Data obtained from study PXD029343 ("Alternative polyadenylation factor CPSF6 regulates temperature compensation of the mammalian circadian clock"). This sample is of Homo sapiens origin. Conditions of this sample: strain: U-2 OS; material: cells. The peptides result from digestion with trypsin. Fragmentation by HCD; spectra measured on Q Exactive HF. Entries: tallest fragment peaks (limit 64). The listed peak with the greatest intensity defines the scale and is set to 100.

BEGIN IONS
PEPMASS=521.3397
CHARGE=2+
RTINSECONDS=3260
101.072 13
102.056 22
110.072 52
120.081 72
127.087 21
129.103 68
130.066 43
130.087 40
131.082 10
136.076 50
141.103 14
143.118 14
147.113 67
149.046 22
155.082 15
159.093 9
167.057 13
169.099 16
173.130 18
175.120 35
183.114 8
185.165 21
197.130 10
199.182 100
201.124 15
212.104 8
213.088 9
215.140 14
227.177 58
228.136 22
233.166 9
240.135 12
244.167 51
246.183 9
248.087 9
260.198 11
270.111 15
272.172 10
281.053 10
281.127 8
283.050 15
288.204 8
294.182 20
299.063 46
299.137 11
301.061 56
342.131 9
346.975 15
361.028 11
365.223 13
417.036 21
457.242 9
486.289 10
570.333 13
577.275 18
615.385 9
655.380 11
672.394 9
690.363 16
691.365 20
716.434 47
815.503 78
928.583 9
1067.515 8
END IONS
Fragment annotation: y1+ 147.113; y2+ 246.183; y4++ 244.167; y5+ 615.385; y6+ 716.434; y7+ 815.503; y8+ 928.583; b2+ 227.177; y1-H2O+ 129.103; y1-NH3+ 130.087; a2+ 199.182; internal-VTQQ 457.242; Imm-Q 101.072
Best match: LLVTQQLVK
Assignment confidence: 99%
Close rivals: none
Mods: none; Molecular formula: C48H88N12O13; Theoretical neutral mass: 1040.6594 Da; Matched intensity: 37%; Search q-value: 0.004; Source protein: Cullin-associated NEDD8-dissociated protein 1 (CAND1, Q86VP6); Species: Homo sapiens; Order taken from the database: Q6-L7